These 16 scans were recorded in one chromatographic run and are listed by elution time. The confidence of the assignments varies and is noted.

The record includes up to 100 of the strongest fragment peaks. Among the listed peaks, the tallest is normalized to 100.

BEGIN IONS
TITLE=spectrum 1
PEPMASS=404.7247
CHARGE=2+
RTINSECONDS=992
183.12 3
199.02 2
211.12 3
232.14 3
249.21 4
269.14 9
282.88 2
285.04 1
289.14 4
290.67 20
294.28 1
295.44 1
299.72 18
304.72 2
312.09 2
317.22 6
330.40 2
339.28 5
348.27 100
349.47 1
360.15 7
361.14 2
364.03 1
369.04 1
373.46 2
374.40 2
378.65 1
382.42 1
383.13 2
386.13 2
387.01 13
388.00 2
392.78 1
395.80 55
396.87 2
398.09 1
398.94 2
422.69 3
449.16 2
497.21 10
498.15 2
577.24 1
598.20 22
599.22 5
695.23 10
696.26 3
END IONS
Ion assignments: 348.27 [y6²⁺] | 395.80 [precursor-H2O²⁺] | 598.20 [y5] | 290.67 [y5-H2O²⁺] | 299.72 [y5²⁺] | 497.21 [y4] | 695.23 [y6] | 360.15 [y3] | 599.22 [y5 isotope] | 249.21 [y4²⁺] | 183.12 [a2] | 211.12 [b2] | 696.26 [y6 isotope] | 232.14 [y2] | 361.14 [y3 isotope] | 312.09 [b3] | 498.15 [y4 isotope] | 449.16 [b4]
Best hit: IPTHQGR (99%)

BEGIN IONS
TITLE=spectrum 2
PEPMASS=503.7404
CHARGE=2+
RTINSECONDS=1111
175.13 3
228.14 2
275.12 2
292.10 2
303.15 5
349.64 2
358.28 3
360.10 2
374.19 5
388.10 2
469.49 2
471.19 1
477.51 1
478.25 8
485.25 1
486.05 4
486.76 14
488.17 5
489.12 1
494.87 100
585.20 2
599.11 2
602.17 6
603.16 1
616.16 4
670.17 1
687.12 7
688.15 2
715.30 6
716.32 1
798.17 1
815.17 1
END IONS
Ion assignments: 494.87 [precursor-H2O²⁺] | 687.12 [b6-NH3] | 602.17 [y5] | 715.30 [y6] | 374.19 [y3] | 303.15 [y2] | 488.17 [y4] | 616.16 [b5-NH3] | 358.28 [y6²⁺] | 175.13 [y1] | 275.12 [b2-NH3] | 388.10 [b3-NH3] | 585.20 [y5-NH3] | 292.10 [b2] | 688.15 [b6-NH3 isotope] | 603.16 [y5 isotope] | 489.12 [y4 isotope] | 716.32 [y6 isotope]
Best hit: QM(diox)LNNAQR (90%)

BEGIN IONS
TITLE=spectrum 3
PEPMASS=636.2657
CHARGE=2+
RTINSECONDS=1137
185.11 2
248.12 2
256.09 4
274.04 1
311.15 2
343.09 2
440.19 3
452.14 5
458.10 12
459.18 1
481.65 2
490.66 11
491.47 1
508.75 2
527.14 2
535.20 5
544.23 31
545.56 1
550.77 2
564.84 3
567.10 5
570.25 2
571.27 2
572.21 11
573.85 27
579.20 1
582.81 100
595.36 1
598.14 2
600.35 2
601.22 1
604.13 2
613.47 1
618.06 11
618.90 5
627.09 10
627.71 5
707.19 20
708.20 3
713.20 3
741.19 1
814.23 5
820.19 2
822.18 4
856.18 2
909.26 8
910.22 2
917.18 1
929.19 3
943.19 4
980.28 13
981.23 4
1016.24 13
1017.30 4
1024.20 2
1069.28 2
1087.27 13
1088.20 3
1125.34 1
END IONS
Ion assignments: 544.23 [y10²⁺] | 1016.24 [y9] | 1087.27 [y10] | 458.10 [b5] | 618.06 [b6] | 627.09 [precursor-H2O²⁺] | 618.90 [b6 isotope] | 814.23 [y7] | 256.09 [b3] | 1017.30 [y9 isotope] | 929.19 [y8] | 1088.20 [y10 isotope] | 440.19 [b5-H2O] | 1024.20 [b10] | 508.75 [y9²⁺] | 343.09 [b4] | 248.12 [y2] | 1069.28 [y10-H2O] | 459.18 [b5 isotope] | 1125.34 [b11]
Best hit: AIASDC(cam)ADGM(diox)TK (85%); else another sequence or form (15%)

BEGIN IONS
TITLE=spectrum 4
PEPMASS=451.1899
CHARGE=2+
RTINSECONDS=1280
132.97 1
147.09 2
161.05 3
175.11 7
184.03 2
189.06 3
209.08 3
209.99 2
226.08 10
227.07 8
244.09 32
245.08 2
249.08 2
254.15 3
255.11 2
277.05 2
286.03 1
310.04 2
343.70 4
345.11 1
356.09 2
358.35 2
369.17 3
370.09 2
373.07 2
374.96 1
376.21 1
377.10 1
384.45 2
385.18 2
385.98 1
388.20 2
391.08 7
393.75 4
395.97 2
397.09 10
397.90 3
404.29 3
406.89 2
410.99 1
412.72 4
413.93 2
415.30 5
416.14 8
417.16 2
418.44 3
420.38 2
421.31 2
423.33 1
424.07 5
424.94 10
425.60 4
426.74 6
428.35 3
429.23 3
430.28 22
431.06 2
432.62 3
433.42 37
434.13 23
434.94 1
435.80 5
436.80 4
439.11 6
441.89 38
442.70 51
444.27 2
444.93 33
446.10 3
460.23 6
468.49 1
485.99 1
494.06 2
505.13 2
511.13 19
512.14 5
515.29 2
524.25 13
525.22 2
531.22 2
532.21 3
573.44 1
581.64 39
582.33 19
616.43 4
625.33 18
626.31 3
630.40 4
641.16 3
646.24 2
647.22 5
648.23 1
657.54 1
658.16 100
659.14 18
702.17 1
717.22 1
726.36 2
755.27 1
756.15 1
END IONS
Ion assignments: 658.16 [y5] | 441.89 [precursor-H2O²⁺] | 244.09 [b2] | 511.13 [y4] | 659.14 [y5 isotope] | 397.09 [y3] | 226.08 [b2-H2O] | 391.08 [b3] | 512.14 [y4 isotope] | 397.90 [y3 isotope] | 641.16 [y5-NH3]
Best hit: DQFNSM(diox)K (90%)

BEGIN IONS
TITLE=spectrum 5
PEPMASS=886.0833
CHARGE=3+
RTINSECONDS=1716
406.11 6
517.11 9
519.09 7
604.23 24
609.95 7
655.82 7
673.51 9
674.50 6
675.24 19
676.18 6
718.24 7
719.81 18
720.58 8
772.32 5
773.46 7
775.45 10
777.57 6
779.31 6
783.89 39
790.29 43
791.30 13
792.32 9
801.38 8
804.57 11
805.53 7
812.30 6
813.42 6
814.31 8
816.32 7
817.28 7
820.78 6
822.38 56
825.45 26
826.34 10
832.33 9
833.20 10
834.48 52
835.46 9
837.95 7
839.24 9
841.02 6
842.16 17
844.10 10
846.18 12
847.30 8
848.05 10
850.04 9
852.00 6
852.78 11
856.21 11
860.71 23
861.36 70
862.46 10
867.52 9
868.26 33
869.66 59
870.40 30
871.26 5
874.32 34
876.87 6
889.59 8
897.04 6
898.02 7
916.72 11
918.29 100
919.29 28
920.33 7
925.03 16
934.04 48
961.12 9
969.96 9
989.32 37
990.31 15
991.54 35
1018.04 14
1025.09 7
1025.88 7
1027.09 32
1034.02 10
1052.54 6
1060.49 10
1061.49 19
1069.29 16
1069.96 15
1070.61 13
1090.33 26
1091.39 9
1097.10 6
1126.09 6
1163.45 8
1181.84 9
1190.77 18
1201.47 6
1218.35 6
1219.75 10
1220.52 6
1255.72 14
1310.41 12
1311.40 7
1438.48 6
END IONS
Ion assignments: 918.29 [y10] | 861.36 [y9] | 869.66 [b15²⁺] | 834.48 [b14²⁺] | 934.04 [b17²⁺] | 790.29 [y8] | 783.89 [b13²⁺] | 989.32 [y11] | 991.54 [b18²⁺] | 1027.09 [b19²⁺] | 919.29 [y10 isotope] | 1090.33 [y12] | 825.45 [b14-H2O²⁺] | 604.23 [y6] | 675.24 [y7] | 719.81 [b12²⁺] | 1190.77 [y23²⁺] | 842.16 [y17²⁺] | 925.03 [b17-H2O²⁺] | 1069.29 [y21²⁺] | 990.31 [y11 isotope] | 1255.72 [b24²⁺] | 1018.04 [b19-H2O²⁺] | 1070.61 [b20²⁺] | 791.30 [y8 isotope] | 846.18 [b7] | 1310.41 [b11] | 862.46 [y9 isotope] | 1034.02 [y20²⁺] | 1091.39 [y12 isotope] | 517.11 [y5] | 969.96 [y19²⁺] | 847.30 [b7 isotope] | 655.82 [b11²⁺] | 609.95 [y13²⁺] | 519.09 [b4] | 773.46 [y16²⁺] | 718.24 [b6] | 1311.40 [b11 isotope] | 406.11 [b3] | 1201.47 [y13-NH3] | 676.18 [y7 isotope] | 1126.09 [y22²⁺] | 1218.35 [y13] | 1438.48 [b12] | 772.32 [y8-H2O]
Best hit: LM(diox)EIAQQQHAQQQTAGADASANNAK (90%)

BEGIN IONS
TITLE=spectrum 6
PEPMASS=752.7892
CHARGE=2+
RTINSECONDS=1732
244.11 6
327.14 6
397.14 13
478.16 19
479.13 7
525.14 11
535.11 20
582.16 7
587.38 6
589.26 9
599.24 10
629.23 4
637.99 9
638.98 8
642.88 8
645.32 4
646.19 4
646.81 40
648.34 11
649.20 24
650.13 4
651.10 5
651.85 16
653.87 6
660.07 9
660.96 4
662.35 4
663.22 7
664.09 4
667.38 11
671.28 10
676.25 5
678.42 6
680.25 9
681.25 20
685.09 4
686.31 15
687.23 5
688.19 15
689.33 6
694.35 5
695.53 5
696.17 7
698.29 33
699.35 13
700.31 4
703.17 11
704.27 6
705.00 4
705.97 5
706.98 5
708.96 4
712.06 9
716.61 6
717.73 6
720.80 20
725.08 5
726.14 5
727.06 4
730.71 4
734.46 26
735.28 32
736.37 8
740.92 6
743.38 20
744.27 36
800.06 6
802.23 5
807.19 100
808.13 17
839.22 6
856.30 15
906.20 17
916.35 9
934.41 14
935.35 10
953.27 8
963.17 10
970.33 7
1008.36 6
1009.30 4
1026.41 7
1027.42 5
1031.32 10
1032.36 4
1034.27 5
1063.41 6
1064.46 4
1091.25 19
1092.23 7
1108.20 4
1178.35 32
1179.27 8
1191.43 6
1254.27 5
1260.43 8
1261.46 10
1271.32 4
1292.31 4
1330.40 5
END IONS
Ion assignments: 1178.35 [y9] | 1091.25 [b8-NH3] | 688.19 [y5] | 397.14 [y3] | 703.17 [b5] | 525.14 [y4] | 963.17 [b7-NH3] | 1031.32 [y8] | 671.28 [y10²⁺ or y5-NH3] | 916.35 [y7] | 589.26 [b4] | 1179.27 [y9 isotope] | 1092.23 [b8-NH3 isotope] | 327.14 [b2] | 800.06 [b6-NH3] | 704.27 [b5 isotope] | 689.33 [y5 isotope] | 1330.40 [a10] | 1254.27 [b9-NH3] | 802.23 [y6] | 1032.36 [y8 isotope] | 685.09 [b5-H2O] | 1271.32 [b9] | 1108.20 [b8]
Best hit: YM(diox)M(ox)DNNYQYSK (90%)

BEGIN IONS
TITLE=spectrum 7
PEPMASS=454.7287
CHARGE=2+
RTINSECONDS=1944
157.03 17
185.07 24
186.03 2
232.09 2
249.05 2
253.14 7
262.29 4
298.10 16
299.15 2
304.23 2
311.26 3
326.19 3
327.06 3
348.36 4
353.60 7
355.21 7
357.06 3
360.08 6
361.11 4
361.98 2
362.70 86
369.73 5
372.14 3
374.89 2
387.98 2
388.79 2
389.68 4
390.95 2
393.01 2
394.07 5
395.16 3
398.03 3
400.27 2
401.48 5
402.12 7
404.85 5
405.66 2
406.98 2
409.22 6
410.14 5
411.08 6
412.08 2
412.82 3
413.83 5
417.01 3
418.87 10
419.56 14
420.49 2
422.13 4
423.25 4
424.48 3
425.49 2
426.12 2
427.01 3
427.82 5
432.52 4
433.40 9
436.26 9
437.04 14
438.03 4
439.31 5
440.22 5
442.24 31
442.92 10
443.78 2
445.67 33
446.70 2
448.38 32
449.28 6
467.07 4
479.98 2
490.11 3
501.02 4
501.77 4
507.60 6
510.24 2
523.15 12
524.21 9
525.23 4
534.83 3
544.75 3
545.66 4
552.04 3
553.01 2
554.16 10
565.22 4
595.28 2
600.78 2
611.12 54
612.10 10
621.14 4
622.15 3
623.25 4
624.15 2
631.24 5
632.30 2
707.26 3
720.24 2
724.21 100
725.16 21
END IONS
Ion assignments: 724.21 [y6] | 362.70 [y6²⁺] | 611.12 [y5] | 445.67 [precursor-H2O²⁺] | 442.24 [b5] | 185.07 [b2] | 725.16 [y6 isotope] | 157.03 [a2 or y1-H2O] | 298.10 [b3] | 554.16 [y4] | 612.10 [y5 isotope] | 355.21 [b4] | 467.07 [y3] | 707.26 [y6-NH3]
Best hit: AILGSM(diox)ER (90%)

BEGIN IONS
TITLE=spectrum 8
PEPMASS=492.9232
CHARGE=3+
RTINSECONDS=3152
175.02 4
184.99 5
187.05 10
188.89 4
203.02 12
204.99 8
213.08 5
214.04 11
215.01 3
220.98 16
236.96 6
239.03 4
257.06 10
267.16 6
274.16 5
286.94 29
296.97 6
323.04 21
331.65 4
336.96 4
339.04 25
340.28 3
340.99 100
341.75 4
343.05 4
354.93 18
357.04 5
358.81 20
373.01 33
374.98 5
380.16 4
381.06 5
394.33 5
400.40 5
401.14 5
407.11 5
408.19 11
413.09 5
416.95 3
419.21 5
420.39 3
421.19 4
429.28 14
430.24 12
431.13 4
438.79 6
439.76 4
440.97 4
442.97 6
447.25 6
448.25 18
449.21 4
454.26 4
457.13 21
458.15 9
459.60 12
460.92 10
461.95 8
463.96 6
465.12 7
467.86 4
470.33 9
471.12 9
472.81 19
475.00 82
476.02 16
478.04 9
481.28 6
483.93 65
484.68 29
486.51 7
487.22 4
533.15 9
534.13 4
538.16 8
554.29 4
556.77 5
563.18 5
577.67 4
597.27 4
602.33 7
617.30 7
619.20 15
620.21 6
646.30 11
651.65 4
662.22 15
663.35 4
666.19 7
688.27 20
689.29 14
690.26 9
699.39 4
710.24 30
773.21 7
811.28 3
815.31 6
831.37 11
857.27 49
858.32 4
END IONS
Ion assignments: 373.01 [y3] | 339.04 [b3-H2O] | 358.81 [b6²⁺] | 472.81 [b8²⁺] | 662.22 [y5] | 619.20 [b5] | 408.19 [b7²⁺] | 214.04 [a2] | 187.05 [y3²⁺] | 257.06 [y2-NH3] | 533.15 [y4] | 815.31 [b7] | 620.21 [b5 isotope] | 274.16 [y2] | 357.04 [b3] | 175.02 [y1] | 534.13 [y4 isotope] | 663.35 [y5 isotope]
Best hit: KLDM(diox)VPVEC(cam)VVR (75%); else another sequence or form (25%)

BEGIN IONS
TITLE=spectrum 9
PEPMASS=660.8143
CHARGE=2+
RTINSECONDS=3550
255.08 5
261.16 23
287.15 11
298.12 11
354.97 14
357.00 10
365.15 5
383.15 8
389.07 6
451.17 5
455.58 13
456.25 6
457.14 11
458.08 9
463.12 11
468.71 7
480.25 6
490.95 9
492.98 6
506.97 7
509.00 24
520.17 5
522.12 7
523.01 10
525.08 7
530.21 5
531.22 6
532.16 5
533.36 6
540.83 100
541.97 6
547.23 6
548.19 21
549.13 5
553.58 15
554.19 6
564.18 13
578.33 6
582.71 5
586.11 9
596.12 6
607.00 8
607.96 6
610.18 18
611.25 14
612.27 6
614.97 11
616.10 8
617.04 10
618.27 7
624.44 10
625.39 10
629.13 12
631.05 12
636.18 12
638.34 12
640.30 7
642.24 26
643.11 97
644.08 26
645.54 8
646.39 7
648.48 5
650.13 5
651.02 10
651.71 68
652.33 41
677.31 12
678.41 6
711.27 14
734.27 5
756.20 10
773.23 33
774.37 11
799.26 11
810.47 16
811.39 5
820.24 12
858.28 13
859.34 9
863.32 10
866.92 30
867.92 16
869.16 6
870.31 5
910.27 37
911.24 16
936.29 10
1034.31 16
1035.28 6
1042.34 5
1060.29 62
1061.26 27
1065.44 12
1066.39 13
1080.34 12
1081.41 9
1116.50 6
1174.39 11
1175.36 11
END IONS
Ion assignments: 540.83 [y9²⁺] | 651.71 [precursor-H2O²⁺] | 1060.29 [b9] | 910.27 [y7] | 773.23 [y6] | 1061.26 [b9 isotope] | 261.16 [y2] | 548.19 [b5] | 610.18 [y5] | 911.24 [y7 isotope] | 711.27 [b6] | 858.28 [b7] | 455.58 [y7²⁺] | 1080.34 [y9] | 298.12 [b3] | 774.37 [y6 isotope] | 463.12 [y4] | 1174.39 [b10] | 756.20 [y6-NH3] | 1081.41 [y9 isotope] | 859.34 [b7 isotope] | 383.15 [a4] | 549.13 [b5 isotope] | 520.17 [a5] | 1042.34 [b9-H2O] | 530.21 [b5-H2O]
Best hit: (+26)-VDGLHYFSDNK (50%); else another sequence or form (50%)

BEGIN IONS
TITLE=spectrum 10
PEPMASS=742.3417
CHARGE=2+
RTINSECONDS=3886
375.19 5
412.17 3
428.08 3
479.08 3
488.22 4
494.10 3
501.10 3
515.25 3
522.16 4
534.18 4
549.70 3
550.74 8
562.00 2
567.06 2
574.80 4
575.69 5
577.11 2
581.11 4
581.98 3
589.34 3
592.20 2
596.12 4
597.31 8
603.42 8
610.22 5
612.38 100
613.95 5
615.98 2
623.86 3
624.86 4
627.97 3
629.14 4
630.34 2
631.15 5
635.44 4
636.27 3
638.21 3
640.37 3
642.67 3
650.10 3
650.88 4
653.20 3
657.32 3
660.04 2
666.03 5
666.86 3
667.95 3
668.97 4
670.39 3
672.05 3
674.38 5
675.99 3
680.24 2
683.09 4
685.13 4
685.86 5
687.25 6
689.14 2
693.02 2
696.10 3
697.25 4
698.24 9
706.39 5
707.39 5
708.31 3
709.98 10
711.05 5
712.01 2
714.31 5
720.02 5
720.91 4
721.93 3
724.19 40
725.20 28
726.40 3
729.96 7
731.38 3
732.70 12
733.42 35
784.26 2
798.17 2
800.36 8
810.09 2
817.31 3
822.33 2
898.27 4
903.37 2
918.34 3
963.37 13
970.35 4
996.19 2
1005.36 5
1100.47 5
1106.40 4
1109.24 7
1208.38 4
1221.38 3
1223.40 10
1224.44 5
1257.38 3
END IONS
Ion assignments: 733.42 [precursor-H2O²⁺] | 1005.36 [y8] | 375.19 [y3] | 674.38 [y5] | 488.22 [y4] | 1106.40 [y9] | 1208.38 [b10] | 918.34 [y7] | 1221.38 [y10] | 479.08 [b4] | 996.19 [b8] | 810.09 [b7]
Best hit: M(diox)VDTSDEWIVTR (40%); else another sequence or form (60%)

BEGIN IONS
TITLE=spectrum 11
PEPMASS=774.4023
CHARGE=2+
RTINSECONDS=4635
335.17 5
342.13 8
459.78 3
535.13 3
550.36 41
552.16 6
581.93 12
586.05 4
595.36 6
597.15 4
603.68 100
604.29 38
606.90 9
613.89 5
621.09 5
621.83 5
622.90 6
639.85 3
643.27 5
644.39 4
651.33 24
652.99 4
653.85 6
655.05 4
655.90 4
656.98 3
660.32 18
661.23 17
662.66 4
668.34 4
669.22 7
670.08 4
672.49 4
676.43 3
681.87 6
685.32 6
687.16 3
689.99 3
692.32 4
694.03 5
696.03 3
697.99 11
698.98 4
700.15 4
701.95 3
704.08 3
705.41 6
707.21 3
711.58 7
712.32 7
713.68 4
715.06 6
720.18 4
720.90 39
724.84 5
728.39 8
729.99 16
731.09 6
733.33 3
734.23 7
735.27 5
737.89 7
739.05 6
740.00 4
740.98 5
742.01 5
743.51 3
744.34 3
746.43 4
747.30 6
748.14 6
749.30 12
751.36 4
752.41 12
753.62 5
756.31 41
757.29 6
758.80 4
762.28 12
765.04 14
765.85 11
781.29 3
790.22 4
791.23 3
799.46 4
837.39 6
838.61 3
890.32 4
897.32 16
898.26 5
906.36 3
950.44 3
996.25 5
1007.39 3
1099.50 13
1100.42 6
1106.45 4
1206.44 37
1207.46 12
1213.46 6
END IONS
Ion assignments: none made
Best hit: unassigned

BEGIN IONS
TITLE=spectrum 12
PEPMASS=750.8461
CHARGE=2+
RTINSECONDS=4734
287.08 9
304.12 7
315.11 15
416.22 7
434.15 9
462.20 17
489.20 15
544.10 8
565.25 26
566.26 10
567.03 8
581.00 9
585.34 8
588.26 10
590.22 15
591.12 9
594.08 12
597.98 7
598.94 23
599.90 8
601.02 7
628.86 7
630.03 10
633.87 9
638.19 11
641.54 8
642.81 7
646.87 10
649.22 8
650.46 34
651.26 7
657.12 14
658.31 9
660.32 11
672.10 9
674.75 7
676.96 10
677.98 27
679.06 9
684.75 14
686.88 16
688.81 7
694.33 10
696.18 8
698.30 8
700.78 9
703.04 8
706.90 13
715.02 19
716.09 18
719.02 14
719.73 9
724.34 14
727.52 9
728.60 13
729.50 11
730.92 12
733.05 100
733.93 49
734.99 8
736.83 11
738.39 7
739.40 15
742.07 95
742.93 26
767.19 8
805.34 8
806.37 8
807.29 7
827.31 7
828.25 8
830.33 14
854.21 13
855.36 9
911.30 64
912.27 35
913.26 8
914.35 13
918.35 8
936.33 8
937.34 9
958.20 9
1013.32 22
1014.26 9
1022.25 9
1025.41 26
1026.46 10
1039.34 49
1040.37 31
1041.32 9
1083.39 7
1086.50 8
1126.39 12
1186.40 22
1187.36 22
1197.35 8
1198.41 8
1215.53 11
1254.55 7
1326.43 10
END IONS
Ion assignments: 742.07 [precursor-H2O²⁺] | 911.30 [y7] | 1039.34 [y8] | 912.27 [y7 isotope] | 650.46 [y10²⁺] | 1040.37 [y8 isotope] | 565.25 [y4] | 1186.40 [y9] | 462.20 [b4] | 315.11 [b3] | 590.22 [b5] | 854.21 [y6] | 566.26 [y4 isotope] | 1326.43 [b11] | 287.08 [a3 or y2-NH3] | 434.15 [a4 or y3-NH3] | 918.35 [b8-H2O] | 767.19 [y5] | 936.33 [b8] | 698.30 [y11-H2O²⁺] | 1197.35 [b10] | 304.12 [y2]
Best hit: SNLFQGSW(ox)NFER (90%)

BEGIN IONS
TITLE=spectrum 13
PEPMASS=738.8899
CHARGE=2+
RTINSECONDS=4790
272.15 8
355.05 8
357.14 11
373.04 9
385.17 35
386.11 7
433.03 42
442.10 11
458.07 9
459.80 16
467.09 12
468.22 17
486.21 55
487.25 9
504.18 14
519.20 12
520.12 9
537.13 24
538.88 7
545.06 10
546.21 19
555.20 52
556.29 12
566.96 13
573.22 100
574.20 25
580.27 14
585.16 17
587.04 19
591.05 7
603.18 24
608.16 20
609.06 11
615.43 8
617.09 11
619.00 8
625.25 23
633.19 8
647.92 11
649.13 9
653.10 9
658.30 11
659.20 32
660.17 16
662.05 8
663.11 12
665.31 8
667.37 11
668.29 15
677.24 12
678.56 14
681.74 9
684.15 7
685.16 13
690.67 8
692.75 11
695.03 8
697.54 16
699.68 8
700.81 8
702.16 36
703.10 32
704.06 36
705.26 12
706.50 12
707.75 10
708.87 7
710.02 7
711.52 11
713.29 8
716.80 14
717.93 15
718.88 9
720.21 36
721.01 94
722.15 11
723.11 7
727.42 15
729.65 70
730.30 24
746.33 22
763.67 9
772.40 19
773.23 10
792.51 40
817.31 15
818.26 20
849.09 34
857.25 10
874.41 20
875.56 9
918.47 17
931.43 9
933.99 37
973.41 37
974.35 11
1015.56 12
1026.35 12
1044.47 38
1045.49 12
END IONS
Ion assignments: 729.65 [precursor-H2O²⁺] | 486.21 [b5-H2O] | 433.03 [y4] | 1044.47 [b10] | 973.41 [y9] | 659.20 [y6] | 603.18 [b6] | 746.33 [y7] | 818.26 [b8] | 874.41 [y8] | 546.21 [y5] | 585.16 [b6-H2O] | 660.17 [y6 isotope] | 504.18 [b5] | 1045.49 [b10 isotope] | 974.35 [y9 isotope] | 931.43 [b9] | 373.04 [b4-H2O] | 875.56 [y8 isotope] | 713.29 [b7-H2O]
Best hit: AAM(ox)TLVQSLLN(deam)GNK (85%); else AAM(ox)TLVQSLLNGN(deam)K (10%)

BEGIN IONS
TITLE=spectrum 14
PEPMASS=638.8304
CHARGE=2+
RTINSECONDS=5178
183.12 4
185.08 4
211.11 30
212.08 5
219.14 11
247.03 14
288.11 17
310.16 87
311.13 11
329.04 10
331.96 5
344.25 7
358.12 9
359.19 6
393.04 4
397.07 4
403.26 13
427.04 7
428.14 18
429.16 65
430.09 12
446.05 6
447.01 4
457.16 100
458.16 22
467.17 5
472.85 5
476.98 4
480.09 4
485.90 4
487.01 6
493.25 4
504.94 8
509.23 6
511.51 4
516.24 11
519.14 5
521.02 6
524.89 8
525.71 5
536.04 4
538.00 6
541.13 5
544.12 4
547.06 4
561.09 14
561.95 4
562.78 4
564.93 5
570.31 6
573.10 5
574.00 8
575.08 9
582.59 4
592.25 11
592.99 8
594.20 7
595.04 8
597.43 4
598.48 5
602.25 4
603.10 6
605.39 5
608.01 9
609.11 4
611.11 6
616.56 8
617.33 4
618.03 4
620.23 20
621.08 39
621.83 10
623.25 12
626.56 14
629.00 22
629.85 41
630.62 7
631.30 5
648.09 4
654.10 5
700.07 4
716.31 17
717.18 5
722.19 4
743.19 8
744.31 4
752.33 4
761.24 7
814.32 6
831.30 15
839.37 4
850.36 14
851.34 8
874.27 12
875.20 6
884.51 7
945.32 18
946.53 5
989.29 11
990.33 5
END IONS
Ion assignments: 429.16 [b4-NH3] | 629.85 [precursor-H2O²⁺] | 945.32 [y8] | 428.14 [b4-H2O] | 288.11 [y2] | 716.31 [y6] | 831.30 [y7] | 561.09 [b5] | 874.27 [b8] | 430.09 [b4-NH3 isotope] | 516.24 [y4] | 989.29 [b9] | 575.08 [y10²⁺] | 743.19 [b7-H2O] | 761.24 [b7] | 814.32 [y7-NH3] | 446.05 [b4] | 875.20 [b8 isotope] | 331.96 [b3] | 990.33 [b9 isotope] | 717.18 [y6 isotope] | 648.09 [b6] | 185.08 [b2] | 744.31 [b7-H2O isotope] | 561.95 [b5 isotope] | 544.12 [b5-NH3]
Best hit: (+26)-TGFNDSLLDIR (80%); else another sequence or form (20%)

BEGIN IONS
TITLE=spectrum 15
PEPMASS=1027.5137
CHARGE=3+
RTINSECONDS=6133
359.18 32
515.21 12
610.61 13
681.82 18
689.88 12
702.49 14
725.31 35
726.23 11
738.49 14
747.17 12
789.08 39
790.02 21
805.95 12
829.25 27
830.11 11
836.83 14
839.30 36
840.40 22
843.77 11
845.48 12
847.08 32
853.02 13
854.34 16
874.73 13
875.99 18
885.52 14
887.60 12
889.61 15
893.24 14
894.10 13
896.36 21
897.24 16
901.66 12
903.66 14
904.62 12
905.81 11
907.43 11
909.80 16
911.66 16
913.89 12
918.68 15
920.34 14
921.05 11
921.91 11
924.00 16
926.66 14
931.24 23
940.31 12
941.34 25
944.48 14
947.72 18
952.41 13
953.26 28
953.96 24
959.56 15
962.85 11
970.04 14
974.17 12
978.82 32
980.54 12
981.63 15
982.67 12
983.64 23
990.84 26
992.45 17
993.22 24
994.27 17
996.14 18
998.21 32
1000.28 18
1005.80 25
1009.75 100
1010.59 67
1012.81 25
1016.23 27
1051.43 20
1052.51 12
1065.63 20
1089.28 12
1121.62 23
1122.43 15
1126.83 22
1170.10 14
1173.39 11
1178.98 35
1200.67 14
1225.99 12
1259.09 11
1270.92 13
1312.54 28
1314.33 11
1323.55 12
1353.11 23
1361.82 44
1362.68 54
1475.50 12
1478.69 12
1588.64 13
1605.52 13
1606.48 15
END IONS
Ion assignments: 1361.82 [b25²⁺] | 789.08 [y15²⁺] | 839.30 [y8] | 725.31 [y7] | 1178.98 [b21²⁺] | 359.18 [y3] | 829.25 [b7] | 1121.62 [b20²⁺] | 1126.83 [y21²⁺] | 840.40 [y8 isotope] | 1051.43 [y10] | 1606.48 [b14 isotope] | 738.49 [y14²⁺] | 1605.52 [b14] | 874.73 [y17²⁺] | 952.41 [y9] | 1052.51 [y10 isotope] | 1089.28 [b9] | 515.21 [y5] | 726.23 [y7 isotope] | 830.11 [b7 isotope]
Best hit: INPIEDM(ox)PYDENGTPVDIVLNPLGVPSR (65%); else INP(ox)IEDMPYDENGTPVDIVLNPLGVPSR (5%); else another sequence or form (30%)

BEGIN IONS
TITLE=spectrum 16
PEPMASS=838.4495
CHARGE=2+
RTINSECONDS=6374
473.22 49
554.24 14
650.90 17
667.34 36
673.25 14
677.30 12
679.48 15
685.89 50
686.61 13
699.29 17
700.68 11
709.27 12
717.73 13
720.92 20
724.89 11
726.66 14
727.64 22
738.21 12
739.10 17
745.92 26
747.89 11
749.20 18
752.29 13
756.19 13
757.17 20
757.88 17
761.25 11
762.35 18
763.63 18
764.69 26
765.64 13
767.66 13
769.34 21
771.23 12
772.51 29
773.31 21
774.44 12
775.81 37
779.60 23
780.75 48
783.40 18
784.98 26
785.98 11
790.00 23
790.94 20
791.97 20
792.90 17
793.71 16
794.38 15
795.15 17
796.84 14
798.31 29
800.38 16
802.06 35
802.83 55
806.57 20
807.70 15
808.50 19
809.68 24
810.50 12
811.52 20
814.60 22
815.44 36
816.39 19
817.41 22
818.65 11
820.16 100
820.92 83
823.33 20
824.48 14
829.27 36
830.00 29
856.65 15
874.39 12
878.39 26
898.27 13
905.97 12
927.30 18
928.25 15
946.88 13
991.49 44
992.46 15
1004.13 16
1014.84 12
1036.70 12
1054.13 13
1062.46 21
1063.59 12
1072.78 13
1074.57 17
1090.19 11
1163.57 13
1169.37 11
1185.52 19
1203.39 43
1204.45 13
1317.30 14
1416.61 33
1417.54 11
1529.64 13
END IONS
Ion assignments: 473.22 [y4] | 991.49 [y8] | 1203.39 [b12] | 829.27 [precursor-H2O²⁺] | 667.34 [b8-H2O] | 1416.61 [b14] | 798.31 [b9] | 878.39 [y7] | 1062.46 [y9] | 1185.52 [b12-H2O] | 927.30 [b10] | 749.20 [y6] | 992.46 [y8 isotope] | 1529.64 [b15] | 1204.45 [b12 isotope] | 1163.57 [y10] | 1063.59 [y9 isotope] | 1417.54 [b14 isotope]
Best hit: GAEAALTALEM(diox)INVLK (90%)

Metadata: The sample derives from Escherichia coli. Experimental condition: method: C18 nanoLC, Orbitrap Fusion Lumos, positive mode, DDA CID. The digestion used trypsin. The fragmentation method was CID. MS2 resolution: low (0.5 m/z tolerance).